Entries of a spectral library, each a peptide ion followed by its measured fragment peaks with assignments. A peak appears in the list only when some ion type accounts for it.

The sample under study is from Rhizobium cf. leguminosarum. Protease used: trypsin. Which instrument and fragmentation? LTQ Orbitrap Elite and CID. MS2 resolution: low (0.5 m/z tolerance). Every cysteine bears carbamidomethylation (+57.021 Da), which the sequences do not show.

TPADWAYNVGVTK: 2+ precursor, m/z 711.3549
(247.91, 0.09) <y2>;
(251.91, 0.06) <b3-H2O>;
(269.91, 0.08) <b3>;
(385.00, 0.33) <b4>;
(404.03, 0.30) <y4>;
(486.12, 0.14) <y5-NH3>;
(503.18, 0.13) <y5>;
(504.17, 0.05) <y5 13C>;
(543.10, 0.14) <a5>;
(553.03, 0.13) <b5-H2O>;
(571.17, 0.18) <b5>;
(614.16, 0.10) <a6>;
(617.21, 0.30) <y6>;
(618.35, 0.09) <y6 13C>;
(624.09, 0.13) <b6-H2O>;
(642.10, 0.17) <b6>;
(643.05, 0.06) <b6 13C>;
(660.68, 0.68) <y12^2>;
(702.26, 0.23) <prec-H2O^2>;
(780.34, 0.67) <y7>;
(781.27, 0.25) <y7 13C>;
(787.31, 0.06) <b7-H2O>;
(805.20, 0.08) <b7>;
(851.36, 1.00) <y8>;
(852.36, 0.43) <y8 13C>;
(1001.23, 0.09) <b9-NH3>;
(1018.32, 0.10) <b9>;
(1037.40, 0.59) <y9>;
(1038.38, 0.29) <y9 13C>;
(1152.45, 0.44) <y10>;
(1153.47, 0.26) <y10 13C>;
(1157.39, 0.07) <b11-NH3>;
(1174.38, 0.15) <b11>;
(1175.41, 0.12) <b11 13C>;
(1223.52, 0.36) <y11>;
(1224.47, 0.16) <y11 13C>;
(1275.55, 0.05) <b12>
Reliability: near certain

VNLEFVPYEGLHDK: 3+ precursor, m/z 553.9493
(185.85, 0.02) <a2>;
(213.85, 0.16) <b2>;
(327.01, 0.04) <b3>;
(439.03, 0.11) <b4-NH3>;
(440.09, 0.03) <b4-NH3 13C>;
(456.04, 0.03) <b4>;
(479.71, 0.29) <y8^2>;
(529.09, 0.12) <y9^2>;
(569.16, 0.03) <y5>;
(602.67, 0.48) <y10^2>;
(603.07, 0.27) <b5>;
(658.18, 0.10) <y11-H2O^2>;
(667.26, 0.33) <y11^2>;
(698.23, 0.04) <y6>;
(702.25, 0.03) <b6>;
(723.79, 1.00) <y12^2>;
(780.77, 0.31) <y13^2>;
(958.37, 0.18) <y8>;
(959.37, 0.12) <y8 13C>;
(1057.47, 0.02) <y9>
Reliability: near certain

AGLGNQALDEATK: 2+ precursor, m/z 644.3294
(241.91, 0.06) <b3>;
(247.98, 0.09) <y2>;
(299.00, 0.07) <b4>;
(319.02, 0.13) <y3>;
(396.03, 0.15) <b5-NH3>;
(413.03, 0.15) <b5>;
(430.11, 0.08) <y4-H2O>;
(448.04, 0.31) <y4>;
(524.05, 0.32) <y10^2 or b6-NH3>;
(541.11, 0.20) <b6>;
(563.15, 0.66) <y5>;
(564.10, 0.14) <y5 13C>;
(580.18, 0.65) <y11^2>;
(595.17, 0.31) <b7-NH3>;
(596.12, 0.09) <b7-NH3 13C>;
(608.75, 0.24) <y12^2>;
(635.68, 0.80) <prec-H2O^2>;
(676.20, 0.65) <y6>;
(677.23, 0.16) <y6 13C>;
(708.28, 0.20) <b8-NH3>;
(725.27, 0.11) <b8>;
(729.26, 0.11) <y7-H2O>;
(747.27, 1.00) <y7>;
(748.20, 0.37) <y7 13C>;
(840.22, 0.23) <b9>;
(841.26, 0.13) <b9 13C>;
(857.22, 0.07) <y8-H2O>;
(858.34, 0.11) <y8-NH3>;
(875.35, 0.39) <y8>;
(876.33, 0.17) <y8 13C>;
(969.37, 0.08) <b10>;
(989.37, 0.33) <y9>;
(990.35, 0.12) <y9 13C>;
(1023.45, 0.09) <b11-NH3>;
(1040.36, 0.12) <b11>;
(1046.39, 0.68) <y10>;
(1047.37, 0.30) <y10 13C>;
(1124.46, 0.08) <b12-NH3>;
(1141.37, 0.10) <b12>
Reliability: near certain

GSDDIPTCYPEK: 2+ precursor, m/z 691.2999
(373.00, 0.04) <y3>;
(374.92, 0.05) <b4>;
(447.50, 0.02) <y7^2>;
(460.03, 0.09) <a5>;
(470.01, 0.16) <b5-H2O>;
(488.02, 0.38) <b5>;
(489.01, 0.06) <b5 13C>;
(536.03, 0.04) <y4>;
(537.03, 0.01) <y4 13C>;
(682.08, 0.03) <prec-H2O^2>;
(779.27, 0.05) <y6-H2O>;
(780.28, 0.02) <y6-H2O 13C>;
(894.28, 1.00) <y7>;
(895.21, 0.41) <y7 13C>;
(1007.24, 0.02) <y8>;
(1009.24, 0.03) <b9>;
(1010.20, 0.02) <b9 13C>
Reliability: near certain

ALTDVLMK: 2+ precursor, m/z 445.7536
(156.91, 0.07) <a2>;
(184.92, 0.06) <b2>;
(286.03, 0.01) <b3>;
(436.64, 1.00) <prec-H2O^2>;
(605.18, 0.03) <y5>;
(613.21, 0.02) <b6>;
(706.22, 0.28) <y6>;
(707.20, 0.09) <y6 13C>;
(744.24, 0.01) <b7>
Reliability: near certain